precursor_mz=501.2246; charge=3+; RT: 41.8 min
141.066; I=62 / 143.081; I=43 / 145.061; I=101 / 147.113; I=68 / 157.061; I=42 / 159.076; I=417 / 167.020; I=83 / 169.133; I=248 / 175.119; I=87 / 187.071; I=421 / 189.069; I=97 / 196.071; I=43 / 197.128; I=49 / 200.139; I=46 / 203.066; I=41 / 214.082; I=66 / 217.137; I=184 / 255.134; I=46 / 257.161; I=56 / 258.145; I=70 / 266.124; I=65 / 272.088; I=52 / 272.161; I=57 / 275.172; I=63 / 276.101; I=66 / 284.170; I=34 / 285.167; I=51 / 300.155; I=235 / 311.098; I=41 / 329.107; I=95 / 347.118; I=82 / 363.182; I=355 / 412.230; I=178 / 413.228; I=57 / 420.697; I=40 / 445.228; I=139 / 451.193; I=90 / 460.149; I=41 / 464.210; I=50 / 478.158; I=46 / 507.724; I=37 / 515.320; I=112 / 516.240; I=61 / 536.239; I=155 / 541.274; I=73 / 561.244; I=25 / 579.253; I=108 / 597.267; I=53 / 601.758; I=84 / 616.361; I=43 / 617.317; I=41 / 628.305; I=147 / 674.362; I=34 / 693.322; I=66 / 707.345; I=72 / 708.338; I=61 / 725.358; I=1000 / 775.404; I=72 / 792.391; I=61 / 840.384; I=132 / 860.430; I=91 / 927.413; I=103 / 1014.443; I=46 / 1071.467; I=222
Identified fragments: 147.113 y(1) +K, 275.172 y(2) +Q, 412.230 y(3) +H, 541.274 y(4) +E, 628.305 y(5) +S, 725.358 y(6) +P, 363.182 y(6)++, 840.384 y(7) +D, 420.697 y(7)++, 927.413 y(8) +S, 464.210 y(8)++, 1014.443 y(9) +S, 507.724 y(9)++, 1071.467 y(10) +G, 536.239 y(10)++, 601.758 y(11)++ +M, 187.071 b(2) +DA, 300.155 b(3) +L, 257.161 y(2)-H2O, 258.145 y(2)-NH3, 707.345 y(6)-H2O, 708.338 y(6)-NH3, 159.076 a(2), 272.161 a(3), 145.061 int GS, 189.069 int MG, 203.066 int SD, 266.124 int HQ, 276.101 int MGS, 347.118 int GSSD, 451.193 int PSEH, 579.253 int PSEHQ
Candidate peptides:
  DALMGSSDPSEHQK (0.99)
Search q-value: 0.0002
Species: Rattus norvegicus
Order taken from the database: D1-A2

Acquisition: Taxon: Rattus norvegicus. Digestion of the proteins employed trypsin. The fragmentation method was HCD, and the measurements were made on Q Exactive.